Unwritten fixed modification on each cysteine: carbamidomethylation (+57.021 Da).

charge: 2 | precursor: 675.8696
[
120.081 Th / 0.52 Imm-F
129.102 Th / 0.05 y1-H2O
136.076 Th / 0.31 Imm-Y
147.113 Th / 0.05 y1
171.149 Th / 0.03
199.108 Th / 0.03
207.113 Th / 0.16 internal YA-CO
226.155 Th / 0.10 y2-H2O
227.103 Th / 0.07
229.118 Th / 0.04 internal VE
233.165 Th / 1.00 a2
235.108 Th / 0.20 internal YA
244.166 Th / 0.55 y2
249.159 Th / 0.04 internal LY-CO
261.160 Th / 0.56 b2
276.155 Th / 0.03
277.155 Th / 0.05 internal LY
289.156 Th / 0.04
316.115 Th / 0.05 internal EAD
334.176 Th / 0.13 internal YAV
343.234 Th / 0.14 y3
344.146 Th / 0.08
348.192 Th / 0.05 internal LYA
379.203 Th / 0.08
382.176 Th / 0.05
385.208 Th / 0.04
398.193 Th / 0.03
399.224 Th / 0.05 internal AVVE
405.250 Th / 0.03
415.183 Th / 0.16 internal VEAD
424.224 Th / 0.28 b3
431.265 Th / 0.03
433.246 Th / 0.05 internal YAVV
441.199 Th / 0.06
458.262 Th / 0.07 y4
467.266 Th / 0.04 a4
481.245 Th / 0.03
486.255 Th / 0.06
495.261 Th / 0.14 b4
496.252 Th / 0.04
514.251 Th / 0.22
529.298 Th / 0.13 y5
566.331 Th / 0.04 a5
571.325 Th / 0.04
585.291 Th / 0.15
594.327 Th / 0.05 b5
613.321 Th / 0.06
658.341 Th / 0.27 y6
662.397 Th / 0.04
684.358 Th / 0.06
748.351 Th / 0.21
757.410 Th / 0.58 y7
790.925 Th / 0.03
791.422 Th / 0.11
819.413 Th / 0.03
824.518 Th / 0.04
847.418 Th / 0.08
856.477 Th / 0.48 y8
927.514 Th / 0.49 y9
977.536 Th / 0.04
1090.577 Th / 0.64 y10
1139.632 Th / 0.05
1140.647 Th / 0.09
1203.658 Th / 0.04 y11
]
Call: FLYAVVEADVPK
Confidence: 99%
Mods: none
Mass error: +1.1 ppm
Explained intensity: 79%
Backbone bonds with an ion: 11 of 11
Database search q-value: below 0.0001
Protein match: Biotin-dependent long chain acyl-coenzyme A carboxylase beta4 subunit (accD4, O53578)
Position in protein: 388-399
Precursor neutral mass: 1349.725 Da
Residues the ladder does not order: none

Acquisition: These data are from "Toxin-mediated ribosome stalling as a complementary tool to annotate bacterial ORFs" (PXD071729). The sample was prepared from Mycobacterium tuberculosis H37Rv. Proteolytic enzyme: trypsin. Acquisition instrument: Orbitrap Eclipse.